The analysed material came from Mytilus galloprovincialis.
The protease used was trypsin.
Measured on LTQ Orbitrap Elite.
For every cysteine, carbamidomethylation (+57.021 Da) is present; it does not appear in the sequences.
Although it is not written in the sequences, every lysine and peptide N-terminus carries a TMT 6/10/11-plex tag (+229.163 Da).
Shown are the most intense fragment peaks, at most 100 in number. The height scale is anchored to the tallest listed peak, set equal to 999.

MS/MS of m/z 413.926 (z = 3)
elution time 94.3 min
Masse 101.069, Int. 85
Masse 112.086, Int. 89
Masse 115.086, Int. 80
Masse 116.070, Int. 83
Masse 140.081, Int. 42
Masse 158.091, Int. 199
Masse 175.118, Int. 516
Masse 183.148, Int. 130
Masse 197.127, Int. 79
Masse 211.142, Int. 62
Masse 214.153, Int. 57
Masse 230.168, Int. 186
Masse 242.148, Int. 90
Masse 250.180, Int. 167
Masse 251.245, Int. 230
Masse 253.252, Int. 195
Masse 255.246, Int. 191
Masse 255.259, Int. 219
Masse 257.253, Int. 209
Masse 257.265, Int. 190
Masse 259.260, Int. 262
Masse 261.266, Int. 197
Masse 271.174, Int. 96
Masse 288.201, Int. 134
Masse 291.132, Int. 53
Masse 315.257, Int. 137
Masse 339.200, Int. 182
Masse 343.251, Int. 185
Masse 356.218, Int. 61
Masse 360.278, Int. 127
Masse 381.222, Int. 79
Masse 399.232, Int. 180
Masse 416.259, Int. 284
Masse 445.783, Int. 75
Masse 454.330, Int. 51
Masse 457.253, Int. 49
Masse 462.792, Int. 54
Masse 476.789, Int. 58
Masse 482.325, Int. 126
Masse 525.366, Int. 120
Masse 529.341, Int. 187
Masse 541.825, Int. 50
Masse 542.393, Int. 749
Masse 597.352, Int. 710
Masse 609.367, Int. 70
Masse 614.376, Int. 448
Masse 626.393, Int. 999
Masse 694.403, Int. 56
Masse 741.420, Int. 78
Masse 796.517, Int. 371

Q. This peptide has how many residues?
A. Its length is 8 residues.

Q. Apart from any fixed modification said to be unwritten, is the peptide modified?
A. The answer is no.

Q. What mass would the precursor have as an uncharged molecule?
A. Result 1238.756 Da; calc: (m/z − 1.00728) × 3.

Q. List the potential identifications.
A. LRDPLQLR (prob. 99%)

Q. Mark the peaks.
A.
* 175.12 = y1
* 288.20 = y2
* 416.26 = y3
* 529.34 = y4
* 626.39 = y5
* 741.42 = y6
* 343.25 = b1
* 250.18 = b2(2+)
* 614.38 = b3
* 356.22 = b4(2+)
* 476.79 = b6(2+)
* 158.09 = y1-NH3
* 271.17 = y2-NH3
* 399.23 = y3-NH3
* 609.37 = y5-NH3
* 482.33 = b2-NH3
* 597.35 = b3-NH3
* 694.40 = b4-NH3
* 315.26 = a1
* 183.15 = int. PL-CO
* 211.14 = int. PL
* 214.15 = int. LQ-CO
* 242.15 = int. LQ
* 339.20 = int. PLQ
* 101.07 = immonium Q
* 112.09 = immonium R-NH3
* 230.17 = tag ion

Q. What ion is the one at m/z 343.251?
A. Ion b1 is the peak at m/z 343.251: the first residue (L), charge 1+.

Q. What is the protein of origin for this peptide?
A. Calcium uniporter protein (MGAL_10B070744, A0A8B6EVC3), residues 317 to 324.